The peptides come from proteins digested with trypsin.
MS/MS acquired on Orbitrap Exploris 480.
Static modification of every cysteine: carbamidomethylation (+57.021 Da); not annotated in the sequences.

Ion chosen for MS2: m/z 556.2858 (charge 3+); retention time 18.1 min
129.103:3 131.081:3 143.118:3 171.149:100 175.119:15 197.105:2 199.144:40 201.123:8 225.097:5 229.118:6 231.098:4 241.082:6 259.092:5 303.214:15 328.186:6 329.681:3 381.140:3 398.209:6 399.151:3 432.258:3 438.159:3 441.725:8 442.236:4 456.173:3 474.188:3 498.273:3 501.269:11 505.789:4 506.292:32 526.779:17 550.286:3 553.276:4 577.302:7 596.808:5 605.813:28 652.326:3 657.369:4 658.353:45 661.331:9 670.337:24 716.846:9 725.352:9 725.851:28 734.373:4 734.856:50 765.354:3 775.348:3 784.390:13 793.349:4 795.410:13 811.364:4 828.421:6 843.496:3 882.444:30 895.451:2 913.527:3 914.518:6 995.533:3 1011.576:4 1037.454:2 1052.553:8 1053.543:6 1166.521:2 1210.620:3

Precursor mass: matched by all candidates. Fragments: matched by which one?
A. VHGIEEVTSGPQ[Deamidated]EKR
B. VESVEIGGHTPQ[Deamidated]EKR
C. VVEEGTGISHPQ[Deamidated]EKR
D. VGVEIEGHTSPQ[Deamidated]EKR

C, which is VVEEGTGISHPQ[Deamidated]EKR. Number of matched b and y ions: 6 for A, 7 for B, 21 for C and 6 for D.

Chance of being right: 0.98
Fragment ions: a2 (171.149) | y1 (175.119) | int SH-CO (197.105) | b2 (199.144) | int IS (201.123) | int SH (225.097) | int VE (229.118) | int EE-CO (231.098) | int EE-H2O (241.082) | int EE (259.092) | y2 (303.214) | b3 (328.186) | y5(2+) (329.681) | y6(2+) (398.209) | y3 (432.258) | y7(2+) (441.725) | y8(2+) (498.273) | y9(2+) (526.779) | precursor-H2O(3+) (550.286) | y10(2+) (577.302) | y11-H2O(2+) (596.808) | y11(2+) (605.813) | y5 (658.353) | y12-H2O(2+) (661.331) | y12(2+) (670.337) | y13-H2O(2+) (725.851) | y13(2+) (734.856) | y14(2+) (784.390) | y6 (795.410) | y7 (882.444) | y8 (995.533) | y9 (1052.553) | y11 (1210.620)